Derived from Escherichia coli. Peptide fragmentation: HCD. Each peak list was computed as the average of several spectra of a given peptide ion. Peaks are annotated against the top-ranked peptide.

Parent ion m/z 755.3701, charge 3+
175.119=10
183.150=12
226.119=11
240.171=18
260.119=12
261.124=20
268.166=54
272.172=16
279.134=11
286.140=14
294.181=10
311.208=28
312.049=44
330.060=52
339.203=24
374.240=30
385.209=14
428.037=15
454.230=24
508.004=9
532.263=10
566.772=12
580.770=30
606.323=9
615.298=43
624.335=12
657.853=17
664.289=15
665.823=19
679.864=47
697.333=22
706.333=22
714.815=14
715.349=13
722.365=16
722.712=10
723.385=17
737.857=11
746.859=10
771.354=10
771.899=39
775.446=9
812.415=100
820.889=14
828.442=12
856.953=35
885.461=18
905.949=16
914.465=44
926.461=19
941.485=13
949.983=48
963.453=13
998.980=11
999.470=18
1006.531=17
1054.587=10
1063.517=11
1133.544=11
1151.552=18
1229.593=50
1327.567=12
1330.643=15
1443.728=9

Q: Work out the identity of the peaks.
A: 240.17 is a3; 268.17 is b3; 286.14 is internal DGI; 311.21 is a4; 339.20 is b4; 374.24 is y4; 385.21 is internal DGIV; 454.23 is b5; 532.26 is y10++; 566.77 is y11-H3PO4++; 606.32 is b7-H2O; 615.30 is y12-H3PO4++; 624.34 is b7; 664.29 is y12++; 665.82 is y13-H3PO4++; 714.82 is y13++; 722.37 is y14-H3PO4++; 722.71 is p-H3PO4+++; 771.35 is y14++; 771.90 is y15-H3PO4++; 812.42 is y8; 820.89 is y15++; 828.44 is y16-H3PO4++; 856.95 is y17-H3PO4++; 905.95 is y17++; 914.47 is y18-H3PO4++; 926.46 is y9; 949.98 is y19-H3PO4++; 963.45 is y18++; 998.98 is y19++; 999.47 is y19++ iso1; 1006.53 is y20-H3PO4++; 1063.52 is y10; 1229.59 is y12-H3PO4; 1327.57 is y12; 1330.64 is y13-H3PO4; 1443.73 is y14-H3PO4

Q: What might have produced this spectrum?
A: GPLADGIVITPS(ph)HNPPEDGGIK
Conf.: firm, 99%
Next best: none

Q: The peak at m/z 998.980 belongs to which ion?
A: At m/z 998.980: y19++, corresponding to the last 19 residues (ADGIVITPSHNPPEDGGIK), charge 2+.

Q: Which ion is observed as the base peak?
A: Peak m/z 812.415 -> y8: the last 8 residues (PPEDGGIK), charge 1+.

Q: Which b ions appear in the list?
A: b3, b4, b5 and b7.

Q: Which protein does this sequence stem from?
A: Phosphoglucomutase (pgm, P36938), residues 135 to 156.